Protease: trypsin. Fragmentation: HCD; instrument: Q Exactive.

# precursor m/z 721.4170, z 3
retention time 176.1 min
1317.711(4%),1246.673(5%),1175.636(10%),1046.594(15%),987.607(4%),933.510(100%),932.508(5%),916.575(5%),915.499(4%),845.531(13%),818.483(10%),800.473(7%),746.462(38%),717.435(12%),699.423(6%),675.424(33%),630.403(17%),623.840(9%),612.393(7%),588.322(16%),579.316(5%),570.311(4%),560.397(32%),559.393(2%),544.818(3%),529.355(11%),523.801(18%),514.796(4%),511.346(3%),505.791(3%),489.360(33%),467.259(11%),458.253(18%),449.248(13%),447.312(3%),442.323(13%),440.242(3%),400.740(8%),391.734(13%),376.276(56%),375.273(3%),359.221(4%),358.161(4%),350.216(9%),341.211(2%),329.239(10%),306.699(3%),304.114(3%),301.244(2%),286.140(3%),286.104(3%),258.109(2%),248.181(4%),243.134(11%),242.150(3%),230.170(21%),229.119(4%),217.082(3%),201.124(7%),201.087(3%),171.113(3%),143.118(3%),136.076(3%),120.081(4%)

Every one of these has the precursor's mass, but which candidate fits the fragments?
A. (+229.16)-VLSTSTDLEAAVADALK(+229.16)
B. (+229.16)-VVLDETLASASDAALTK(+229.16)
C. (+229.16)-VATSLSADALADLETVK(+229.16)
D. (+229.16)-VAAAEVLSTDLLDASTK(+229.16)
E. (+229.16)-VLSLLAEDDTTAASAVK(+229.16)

A: (+229.16)-VLSTSTDLEAAVADALK(+229.16). Counting the matched b and y ions gives 19 for A, 2 for B, 2 for C, 2 for D and 4 for E.

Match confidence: 99%
Peak annotations: {"y1 +K(+229.16)": 376.276, "y2 +L": 489.360, "y3 +A": 560.397, "y4 +D": 675.424, "y5 +A": 746.462, "y6 +V": 845.531, "y7 +A": 916.575, "y8 +A": 987.607, "b1 +(+229.16)-V": 329.239, "b2 +L": 442.323, "b3 +S": 529.355, "b4 +T": 630.403, "b5 +S": 717.435, "b6 +T": 818.483, "b7 +D": 933.510, "b8 +L": 1046.594, "b9 +E": 1175.636, "b10 +A": 1246.673, "b11 +A": 1317.711, "b3-H2O": 511.346, "b4-H2O": 612.393, "b5-H2O": 699.423, "b6-H2O": 800.473, "b7-H2O": 915.499, "a1": 301.244, "int. AV-CO": 143.118, "int. AV": 171.113, "int. EA": 201.087, "int. LS": 201.124, "int. TD": 217.082, "int. DL": 229.119, "int. AAV": 242.150, "int. LE": 243.134, "int. ADA": 258.109, "int. STD-H2O": 286.104, "int. VAD": 286.140, "int. STD": 304.114, "int. DLE": 358.161, "tag ion": 230.170}